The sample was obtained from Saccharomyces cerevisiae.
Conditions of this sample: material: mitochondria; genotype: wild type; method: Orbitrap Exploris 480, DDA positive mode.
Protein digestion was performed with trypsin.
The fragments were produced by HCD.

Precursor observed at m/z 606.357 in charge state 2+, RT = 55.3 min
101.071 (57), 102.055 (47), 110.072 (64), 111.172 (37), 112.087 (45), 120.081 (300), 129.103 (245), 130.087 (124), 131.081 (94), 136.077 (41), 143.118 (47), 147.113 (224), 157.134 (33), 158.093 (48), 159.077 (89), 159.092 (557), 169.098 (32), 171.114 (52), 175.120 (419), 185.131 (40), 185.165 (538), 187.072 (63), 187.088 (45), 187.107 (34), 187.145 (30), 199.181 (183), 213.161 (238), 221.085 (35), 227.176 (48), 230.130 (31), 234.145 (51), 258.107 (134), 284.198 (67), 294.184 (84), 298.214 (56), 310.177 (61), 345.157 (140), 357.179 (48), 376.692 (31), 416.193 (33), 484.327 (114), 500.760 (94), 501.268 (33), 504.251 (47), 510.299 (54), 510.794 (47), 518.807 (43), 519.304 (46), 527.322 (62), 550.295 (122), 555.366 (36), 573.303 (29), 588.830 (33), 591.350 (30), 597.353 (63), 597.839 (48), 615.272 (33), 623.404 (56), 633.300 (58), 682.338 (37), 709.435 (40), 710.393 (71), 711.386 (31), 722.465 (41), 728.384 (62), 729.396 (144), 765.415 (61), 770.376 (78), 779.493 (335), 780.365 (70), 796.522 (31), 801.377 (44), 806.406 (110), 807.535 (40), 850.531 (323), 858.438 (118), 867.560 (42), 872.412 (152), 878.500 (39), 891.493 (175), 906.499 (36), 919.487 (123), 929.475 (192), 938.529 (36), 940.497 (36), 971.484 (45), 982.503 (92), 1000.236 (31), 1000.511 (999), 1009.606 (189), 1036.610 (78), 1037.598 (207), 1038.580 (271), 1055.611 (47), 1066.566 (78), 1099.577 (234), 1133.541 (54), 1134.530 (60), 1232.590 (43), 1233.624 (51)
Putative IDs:
- SAWAGVRPLVR	0.99
Mods: none; Bonds covered: 6 of 10; Measured neutral mass: 1210.699 Da; Specificity: one end was not made by the enzyme; Residues the ladder does not order: S1-A2, G5-R7, P8-L9
Fragment ions: immonium W (159.09) | y1 (175.12) | y7-NH3 (779.49) | y8-NH3 (850.53) | b10 (1037.60) | a10 (1009.61) | b3 (345.16) | y4 (484.33) | a2 (131.08) | b2 (159.08) | y9-NH3 (1036.61) | prec-H2O 2+ (597.35) | y9 2+ (527.32) | b7 (728.38) | y5-NH3 (623.40) | b10-H2O 2+ (510.30) | y1-NH3 (158.09) | prec-NH3 2+ (597.84) | b10-NH3 2+ (510.79) | b10 2+ (519.30) | immonium R-NH3 (112.09) | y9-NH3 2+ (518.81) | y8 (867.56) | y6-NH3 (722.47) | b9 (938.53) | b4 (416.19) | y7 (796.52)